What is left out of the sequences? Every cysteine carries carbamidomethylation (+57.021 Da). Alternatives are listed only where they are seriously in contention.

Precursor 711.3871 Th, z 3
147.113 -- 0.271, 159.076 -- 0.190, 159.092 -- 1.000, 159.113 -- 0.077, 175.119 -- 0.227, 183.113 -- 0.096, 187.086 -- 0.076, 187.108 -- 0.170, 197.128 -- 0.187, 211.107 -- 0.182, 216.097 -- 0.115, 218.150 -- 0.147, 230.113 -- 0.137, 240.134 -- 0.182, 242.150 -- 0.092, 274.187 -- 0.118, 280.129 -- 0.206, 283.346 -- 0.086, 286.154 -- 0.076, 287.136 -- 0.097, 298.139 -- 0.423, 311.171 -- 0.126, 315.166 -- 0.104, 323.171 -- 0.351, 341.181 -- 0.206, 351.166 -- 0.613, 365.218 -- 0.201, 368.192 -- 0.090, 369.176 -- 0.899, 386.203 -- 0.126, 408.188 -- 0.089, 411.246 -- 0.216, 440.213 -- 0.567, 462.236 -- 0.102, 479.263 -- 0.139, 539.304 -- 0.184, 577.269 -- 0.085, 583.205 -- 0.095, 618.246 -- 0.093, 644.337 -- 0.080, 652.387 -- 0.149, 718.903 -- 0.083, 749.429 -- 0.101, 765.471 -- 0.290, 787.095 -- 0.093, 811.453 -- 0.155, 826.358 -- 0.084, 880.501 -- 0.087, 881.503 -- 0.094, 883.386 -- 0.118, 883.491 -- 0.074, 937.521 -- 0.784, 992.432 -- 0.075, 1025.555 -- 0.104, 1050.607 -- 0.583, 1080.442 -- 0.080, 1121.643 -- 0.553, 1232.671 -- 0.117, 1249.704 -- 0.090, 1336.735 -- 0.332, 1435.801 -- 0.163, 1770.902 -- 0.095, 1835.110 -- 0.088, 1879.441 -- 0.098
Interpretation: (pyro)-QVSAAASVVSQALGDLLQHVR
Confidence: 99%
Modified residues: cyclisation to pyroglutamate on the N-terminus
Elemental formula: C92H154N28O30
Calculated monoisotopic mass: 2131.1386 Da
Precursor mass error: +0.4 ppm
Share of listed intensity explained: 65%
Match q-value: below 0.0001
Organism: Dicentrarchus labrax
Order not shown by the fragments: Q1-V2, S7-V8
Fragment assignments: y1 175.119, y2 274.187, y3 411.246, y4 539.304, y5 652.387, y6 765.471, y7 880.501, y8 937.521, y9 1050.607, y10 1121.643, y11 1249.704, y12 1336.735, y13 1435.801, y15^2+ 811.453, b2 211.107, b3 298.139, b4 369.176, b5 440.213, y11-NH3 1232.671, b3-H2O 280.129, b4-H2O 351.166, a2 183.113, a4 341.181, SA internal 159.076, VS-CO internal 159.113, VS internal 187.108, SQ internal 216.097, SAA internal 230.113, LQ internal 242.150, SQA internal 287.136, VSQ internal 315.166, VSQA internal 386.203, y7 M+1 881.503

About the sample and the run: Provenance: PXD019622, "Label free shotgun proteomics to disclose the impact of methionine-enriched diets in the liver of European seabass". Material from Dicentrarchus labrax was analysed. Experimental condition: material: liver; time: 85 days of feeding. The proteins underwent trypsin digestion. Acquisition instrument: Q Exactive.